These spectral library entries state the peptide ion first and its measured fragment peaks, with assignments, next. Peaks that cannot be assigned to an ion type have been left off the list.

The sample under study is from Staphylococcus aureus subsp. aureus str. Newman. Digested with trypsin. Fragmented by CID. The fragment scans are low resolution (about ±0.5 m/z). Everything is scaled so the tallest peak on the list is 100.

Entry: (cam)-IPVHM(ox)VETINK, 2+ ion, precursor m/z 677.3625
(240.21 6) a2+, (261.22 8) y2+, (475.32 11) y4+, (592.49 100) y10++, (703.39 7) y6+, (850.55 13) y7+, (879.57 15) b7+, (980.46 12) b8+, (981.46 7) b8+ M+1, (987.57 37) y8+,
(988.68 10) y8+ M+1, (1075.59 18) b9-H2O+, (1086.59 14) y9+, (1183.67 20) y10+, (1184.66 6) y10+ M+1
How sure: 85%